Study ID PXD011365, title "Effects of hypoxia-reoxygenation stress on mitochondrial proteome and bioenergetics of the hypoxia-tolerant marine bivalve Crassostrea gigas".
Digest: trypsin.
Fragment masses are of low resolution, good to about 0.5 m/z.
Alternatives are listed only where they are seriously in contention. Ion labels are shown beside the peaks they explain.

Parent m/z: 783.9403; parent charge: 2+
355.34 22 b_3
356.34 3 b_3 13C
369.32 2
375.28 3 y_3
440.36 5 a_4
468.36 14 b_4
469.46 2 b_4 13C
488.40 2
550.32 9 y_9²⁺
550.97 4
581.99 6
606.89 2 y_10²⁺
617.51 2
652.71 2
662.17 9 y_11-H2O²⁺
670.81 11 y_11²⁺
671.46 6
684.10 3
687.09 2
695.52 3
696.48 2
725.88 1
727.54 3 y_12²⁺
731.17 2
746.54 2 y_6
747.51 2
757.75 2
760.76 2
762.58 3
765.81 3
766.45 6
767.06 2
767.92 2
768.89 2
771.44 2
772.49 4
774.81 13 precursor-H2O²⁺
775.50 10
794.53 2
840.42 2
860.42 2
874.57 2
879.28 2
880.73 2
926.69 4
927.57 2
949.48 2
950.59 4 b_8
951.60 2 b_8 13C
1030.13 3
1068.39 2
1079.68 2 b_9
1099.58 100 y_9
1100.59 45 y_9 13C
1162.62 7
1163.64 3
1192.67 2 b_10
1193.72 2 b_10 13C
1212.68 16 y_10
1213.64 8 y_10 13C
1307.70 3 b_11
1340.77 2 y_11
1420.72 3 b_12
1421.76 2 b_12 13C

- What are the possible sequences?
  ILQIPQQEEIDIK
Estimated confidence: 0.99

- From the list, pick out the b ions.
  b3, b4, b8, b9, b10, b11 and b12.

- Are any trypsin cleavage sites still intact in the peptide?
  No.